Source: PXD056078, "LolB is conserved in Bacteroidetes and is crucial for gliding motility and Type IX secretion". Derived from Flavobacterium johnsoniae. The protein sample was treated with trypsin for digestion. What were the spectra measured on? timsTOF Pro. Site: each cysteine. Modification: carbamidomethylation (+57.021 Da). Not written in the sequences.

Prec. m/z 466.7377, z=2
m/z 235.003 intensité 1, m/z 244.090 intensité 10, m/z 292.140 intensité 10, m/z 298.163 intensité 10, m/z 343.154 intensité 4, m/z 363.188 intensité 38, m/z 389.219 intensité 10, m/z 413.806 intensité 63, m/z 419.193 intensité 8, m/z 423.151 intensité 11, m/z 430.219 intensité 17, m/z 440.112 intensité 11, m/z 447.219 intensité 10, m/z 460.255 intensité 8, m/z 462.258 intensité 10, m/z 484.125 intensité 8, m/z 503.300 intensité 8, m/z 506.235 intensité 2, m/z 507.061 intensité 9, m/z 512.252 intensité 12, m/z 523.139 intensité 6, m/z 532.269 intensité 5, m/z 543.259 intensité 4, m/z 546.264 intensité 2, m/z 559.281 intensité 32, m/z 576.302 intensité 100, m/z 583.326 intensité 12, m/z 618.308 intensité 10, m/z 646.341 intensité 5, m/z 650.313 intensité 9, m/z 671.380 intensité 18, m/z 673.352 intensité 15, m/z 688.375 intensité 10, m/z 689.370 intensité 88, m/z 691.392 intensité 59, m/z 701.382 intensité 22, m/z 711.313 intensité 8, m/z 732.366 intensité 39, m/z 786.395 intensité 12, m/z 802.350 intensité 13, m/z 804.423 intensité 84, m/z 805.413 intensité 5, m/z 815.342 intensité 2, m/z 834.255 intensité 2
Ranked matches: {"GADINVTDK": 0.99}
PTMs: none; Precursor mass error: -0.2 ppm; Bond coverage: 5 of 8; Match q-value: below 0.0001; Measured neutral mass: 931.461 Da; Order not fixed by the main ion series: G1-A2, T7-K9
Marked peaks:
- 244.090: b3
- 363.188: y3
- 462.258: y4
- 559.281: y5-NH3
- 576.302: y5
- 671.380: y6-H2O
- 689.370: y6
- 786.395: y7-H2O
- 804.423: y7